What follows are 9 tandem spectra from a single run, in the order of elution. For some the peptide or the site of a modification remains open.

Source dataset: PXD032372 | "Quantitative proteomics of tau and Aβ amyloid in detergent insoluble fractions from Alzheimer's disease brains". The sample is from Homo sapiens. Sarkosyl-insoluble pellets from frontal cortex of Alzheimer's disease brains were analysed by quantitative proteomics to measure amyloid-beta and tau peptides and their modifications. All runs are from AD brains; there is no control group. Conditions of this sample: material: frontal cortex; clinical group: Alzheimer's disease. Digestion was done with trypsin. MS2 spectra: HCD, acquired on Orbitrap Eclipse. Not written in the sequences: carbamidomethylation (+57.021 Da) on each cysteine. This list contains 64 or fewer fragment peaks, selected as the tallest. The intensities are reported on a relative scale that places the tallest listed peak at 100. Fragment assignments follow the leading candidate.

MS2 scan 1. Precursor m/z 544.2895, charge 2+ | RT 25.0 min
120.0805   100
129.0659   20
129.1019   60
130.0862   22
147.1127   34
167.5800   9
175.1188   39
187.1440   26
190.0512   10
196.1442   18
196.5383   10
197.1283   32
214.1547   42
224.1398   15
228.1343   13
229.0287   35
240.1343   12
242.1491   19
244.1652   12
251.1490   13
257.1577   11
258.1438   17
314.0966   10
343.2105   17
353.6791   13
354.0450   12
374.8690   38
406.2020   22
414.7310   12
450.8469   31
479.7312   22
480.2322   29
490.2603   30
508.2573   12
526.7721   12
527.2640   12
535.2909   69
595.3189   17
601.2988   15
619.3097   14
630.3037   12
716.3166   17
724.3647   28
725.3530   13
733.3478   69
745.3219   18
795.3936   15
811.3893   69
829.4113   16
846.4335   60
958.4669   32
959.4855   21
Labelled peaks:
y6	733.3478
p-18^2	535.2909
y1-18	129.1019
y7	846.4335
a2	214.1547
y1	147.1127
y4	490.2603
y1-17	130.0862
b2	242.1491
y6-17	716.3166
y2-17	258.1438
y7-17	829.4113
y5-18	601.2988
b2-18	224.1398
b7-18	795.3936
y5	619.3097
Plausible peptides:
  QLLNESQQK 0.95
Precursor error: -2.3 ppm
Protein match: A-kinase anchor protein 9 (AKAP9, Q99996)

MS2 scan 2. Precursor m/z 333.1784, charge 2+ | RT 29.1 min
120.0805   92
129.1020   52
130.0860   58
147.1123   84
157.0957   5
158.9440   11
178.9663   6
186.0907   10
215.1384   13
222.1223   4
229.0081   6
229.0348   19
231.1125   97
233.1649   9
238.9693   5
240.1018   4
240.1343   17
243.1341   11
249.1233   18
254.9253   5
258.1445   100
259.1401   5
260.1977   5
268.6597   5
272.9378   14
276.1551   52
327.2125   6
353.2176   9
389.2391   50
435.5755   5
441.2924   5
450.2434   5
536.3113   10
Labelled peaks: no assignments
Plausible peptides: none found

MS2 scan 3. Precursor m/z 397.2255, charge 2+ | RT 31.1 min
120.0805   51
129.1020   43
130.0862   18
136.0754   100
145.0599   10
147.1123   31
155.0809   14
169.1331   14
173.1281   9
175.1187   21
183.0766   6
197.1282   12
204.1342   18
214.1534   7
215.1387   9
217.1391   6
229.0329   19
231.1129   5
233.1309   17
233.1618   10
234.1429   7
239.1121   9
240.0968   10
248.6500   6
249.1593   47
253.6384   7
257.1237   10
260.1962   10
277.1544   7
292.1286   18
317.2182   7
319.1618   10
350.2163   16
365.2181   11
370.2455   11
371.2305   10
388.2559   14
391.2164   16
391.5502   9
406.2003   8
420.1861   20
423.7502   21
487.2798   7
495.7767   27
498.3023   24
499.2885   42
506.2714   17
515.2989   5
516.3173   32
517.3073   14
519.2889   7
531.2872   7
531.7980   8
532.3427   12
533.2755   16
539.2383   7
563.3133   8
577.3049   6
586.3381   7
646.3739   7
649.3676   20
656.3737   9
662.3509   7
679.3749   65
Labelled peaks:
Y immonium	136.0754
a2	249.1593
y1-18	129.1020
y5-18	499.2885
y1	147.1123
y1-17	130.0862
y5	517.3073
y4	388.2559
y4-18	370.2455
y4-17	371.2305
b3	406.2003
y3	317.2182
b2	277.1544
y6-18	662.3509
Plausible peptides:
  LYEAAVK 0.35
  IYELAGK 0.15
Another sequence also explains some of the peaks.

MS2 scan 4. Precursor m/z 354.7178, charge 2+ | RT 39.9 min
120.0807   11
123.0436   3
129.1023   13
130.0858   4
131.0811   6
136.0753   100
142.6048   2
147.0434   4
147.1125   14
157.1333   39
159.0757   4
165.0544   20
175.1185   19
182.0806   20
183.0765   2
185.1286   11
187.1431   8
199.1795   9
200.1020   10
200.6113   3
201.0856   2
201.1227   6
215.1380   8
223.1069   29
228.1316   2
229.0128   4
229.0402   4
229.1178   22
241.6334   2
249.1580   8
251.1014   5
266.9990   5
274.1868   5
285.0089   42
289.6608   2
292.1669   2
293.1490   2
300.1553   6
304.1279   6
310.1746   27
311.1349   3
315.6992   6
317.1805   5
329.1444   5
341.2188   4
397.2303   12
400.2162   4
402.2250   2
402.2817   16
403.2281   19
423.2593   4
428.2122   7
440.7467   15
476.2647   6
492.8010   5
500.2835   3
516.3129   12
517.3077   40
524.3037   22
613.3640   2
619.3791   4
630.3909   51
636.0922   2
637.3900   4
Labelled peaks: no assignments
Plausible peptides: no confident match

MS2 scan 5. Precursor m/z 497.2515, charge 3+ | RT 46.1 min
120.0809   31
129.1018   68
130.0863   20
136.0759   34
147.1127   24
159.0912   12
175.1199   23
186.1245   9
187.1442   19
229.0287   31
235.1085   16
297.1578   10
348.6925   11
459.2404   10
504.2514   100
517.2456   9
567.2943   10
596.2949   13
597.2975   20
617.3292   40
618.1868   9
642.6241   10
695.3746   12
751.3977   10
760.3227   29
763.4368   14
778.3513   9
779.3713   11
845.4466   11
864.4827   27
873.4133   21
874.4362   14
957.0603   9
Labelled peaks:
y5	504.2514
y6	617.3292
b7	760.3227
y1	175.1199
b8	873.4133
y10^2	567.2943
int(IKDC)	517.2456
Plausible peptides:
  GADIKDCLIGSGQR 0.90
Precursor error: -1.9 ppm
Protein match: Translation initiation factor eIF2B subunit gamma (EIF2B3, Q9NR50)

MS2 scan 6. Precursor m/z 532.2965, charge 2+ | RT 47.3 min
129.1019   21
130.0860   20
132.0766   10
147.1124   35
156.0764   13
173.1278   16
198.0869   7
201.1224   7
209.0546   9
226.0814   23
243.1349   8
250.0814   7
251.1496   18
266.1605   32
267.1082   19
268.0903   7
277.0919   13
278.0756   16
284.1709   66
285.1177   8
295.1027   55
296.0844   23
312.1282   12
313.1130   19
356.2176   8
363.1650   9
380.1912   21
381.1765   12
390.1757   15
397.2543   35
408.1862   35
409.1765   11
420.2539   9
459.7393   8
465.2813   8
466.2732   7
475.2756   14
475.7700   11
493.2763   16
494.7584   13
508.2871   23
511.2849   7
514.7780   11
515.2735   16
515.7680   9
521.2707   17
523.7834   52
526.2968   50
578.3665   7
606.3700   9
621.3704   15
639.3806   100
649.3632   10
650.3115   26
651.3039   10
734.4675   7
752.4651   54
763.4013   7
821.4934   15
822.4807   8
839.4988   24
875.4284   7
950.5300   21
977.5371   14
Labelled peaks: no assignments
Plausible peptides: unassigned

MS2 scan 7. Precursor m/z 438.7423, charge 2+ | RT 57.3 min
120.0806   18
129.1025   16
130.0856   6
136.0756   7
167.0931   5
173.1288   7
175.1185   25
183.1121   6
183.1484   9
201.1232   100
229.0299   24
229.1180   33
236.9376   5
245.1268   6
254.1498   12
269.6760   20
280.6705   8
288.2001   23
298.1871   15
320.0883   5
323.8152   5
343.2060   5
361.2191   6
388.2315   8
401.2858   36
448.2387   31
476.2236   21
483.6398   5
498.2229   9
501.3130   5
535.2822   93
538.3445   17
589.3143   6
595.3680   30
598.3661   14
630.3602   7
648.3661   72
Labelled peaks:
a2	201.1232
y5	535.2822
y6	648.3661
b2	229.1180
y1	175.1185
y6-18	630.3602
y2-17	245.1268
y3	361.2191
y3-18	343.2060
Plausible peptides:
  DLLSSVSR 0.60

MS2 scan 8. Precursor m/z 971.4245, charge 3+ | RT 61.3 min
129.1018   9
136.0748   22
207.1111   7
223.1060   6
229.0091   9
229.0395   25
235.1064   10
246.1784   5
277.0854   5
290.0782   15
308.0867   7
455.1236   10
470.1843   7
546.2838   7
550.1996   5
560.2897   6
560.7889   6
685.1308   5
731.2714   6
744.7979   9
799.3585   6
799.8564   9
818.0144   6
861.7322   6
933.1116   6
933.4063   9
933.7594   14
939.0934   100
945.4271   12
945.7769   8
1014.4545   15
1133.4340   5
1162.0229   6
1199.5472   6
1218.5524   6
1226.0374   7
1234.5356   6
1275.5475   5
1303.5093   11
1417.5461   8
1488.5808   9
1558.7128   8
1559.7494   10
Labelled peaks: no assignments
Plausible peptides: unidentified

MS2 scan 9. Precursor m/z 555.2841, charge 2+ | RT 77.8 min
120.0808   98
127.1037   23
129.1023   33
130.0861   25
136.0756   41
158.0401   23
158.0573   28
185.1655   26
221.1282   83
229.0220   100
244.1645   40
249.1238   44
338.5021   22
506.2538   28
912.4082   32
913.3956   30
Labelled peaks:
F immonium	120.0808
a2	221.1282
b2	249.1238
y2	244.1645
y1-18	129.1023
y1-17	130.0861
Plausible peptides:
  FTWTDSKPK 0.50